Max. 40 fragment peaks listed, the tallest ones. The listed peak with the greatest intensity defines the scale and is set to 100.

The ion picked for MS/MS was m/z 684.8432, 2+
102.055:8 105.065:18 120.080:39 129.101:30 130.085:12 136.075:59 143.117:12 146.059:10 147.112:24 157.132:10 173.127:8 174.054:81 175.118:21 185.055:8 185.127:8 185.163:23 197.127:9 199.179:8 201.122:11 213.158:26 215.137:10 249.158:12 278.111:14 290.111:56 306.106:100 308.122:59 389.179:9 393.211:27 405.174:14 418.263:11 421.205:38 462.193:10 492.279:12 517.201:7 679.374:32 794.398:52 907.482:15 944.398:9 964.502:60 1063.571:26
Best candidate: SW(+31.99)VGLDGGFGTIK - 90%
Backbone bonds with an ion: 7 of 12
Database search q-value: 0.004
Residues the ladder does not order: S1-W2, G7-F9, G10-I12
Peaks accounted for: 147.112 is y1 | 418.263 is y4 | 679.374 is y7 | 794.398 is y8 | 907.482 is y9 | 964.502 is y10 | 1063.571 is y11 | 306.106 is b2 | 405.174 is b3 | 462.193 is b4 | 129.101 is y1-H2O | 130.085 is y1-NH3 | 278.111 is a2 | 197.127 is internal-TI-H2O | 215.137 is internal-TI | 120.080 is immonium F

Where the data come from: The sample was digested using trypsin. Fragmentation was carried out by HCD, with Q Exactive Plus as the instrument.